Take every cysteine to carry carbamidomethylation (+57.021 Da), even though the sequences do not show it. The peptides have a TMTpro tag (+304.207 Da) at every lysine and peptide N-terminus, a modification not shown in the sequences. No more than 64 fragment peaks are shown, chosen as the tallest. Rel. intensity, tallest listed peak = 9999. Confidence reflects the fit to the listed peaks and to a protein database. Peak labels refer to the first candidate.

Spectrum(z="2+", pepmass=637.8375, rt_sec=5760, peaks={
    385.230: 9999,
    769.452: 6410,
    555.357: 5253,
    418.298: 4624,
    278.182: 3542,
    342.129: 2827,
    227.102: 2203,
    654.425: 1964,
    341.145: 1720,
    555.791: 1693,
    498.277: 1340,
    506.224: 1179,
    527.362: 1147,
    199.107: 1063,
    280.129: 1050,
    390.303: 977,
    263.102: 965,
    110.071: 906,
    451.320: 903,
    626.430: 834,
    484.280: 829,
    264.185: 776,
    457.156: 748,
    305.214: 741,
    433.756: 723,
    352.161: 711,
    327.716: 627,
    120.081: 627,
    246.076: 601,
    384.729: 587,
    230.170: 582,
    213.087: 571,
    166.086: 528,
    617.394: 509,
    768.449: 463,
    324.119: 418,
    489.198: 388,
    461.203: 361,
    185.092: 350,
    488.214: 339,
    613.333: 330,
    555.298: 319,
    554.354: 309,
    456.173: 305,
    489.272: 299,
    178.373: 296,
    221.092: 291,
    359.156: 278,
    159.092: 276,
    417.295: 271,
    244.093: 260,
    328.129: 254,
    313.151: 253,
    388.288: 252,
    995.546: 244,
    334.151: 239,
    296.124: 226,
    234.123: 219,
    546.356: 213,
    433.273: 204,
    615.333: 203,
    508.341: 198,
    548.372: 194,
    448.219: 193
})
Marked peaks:
  166.086 y1
  280.129 y2
  506.224 y4
  418.298 b1
  555.357 b2
  654.425 b3
  769.452 b4
  385.230 b4++
  433.756 b5++
  995.546 b6
  498.277 b6++
  555.298 b7++
  263.102 y2-NH3
  488.214 y4-H2O
  489.198 y4-NH3
  489.272 b6-H2O++
  390.303 a1
  527.362 a2
  626.430 a3
  185.092 int(DP-CO)
  199.107 int(PE-CO)
  213.087 int(DP)
  227.102 int(PE)
  244.093 int(EN)
  324.119 int(DPE-H2O)
  341.145 int(PEN)
  342.129 int(DPE)
  352.161 int(HVD)
  456.173 int(DPEN)
  110.071 Imm-H
  120.081 Imm-F
  305.214 intact tag
Possible sequences:
  LHVDPENF 0.99
Modifications: only the fixed ones; Formula: C52[13C]7H88N12[15N]2O17; Monoisotopic mass: 1273.6627 Da; Precursor error: -1.8 ppm; Specificity: one end was not made by the enzyme

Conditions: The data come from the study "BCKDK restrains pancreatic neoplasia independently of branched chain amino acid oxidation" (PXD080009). This one is from Mus musculus. Sample details: material: pancreas tissue; extract: phosphopeptide enrichment (Fe-NTA). Protease used: trypsin. MS/MS on Orbitrap Fusion Lumos, fragmentation by HCD.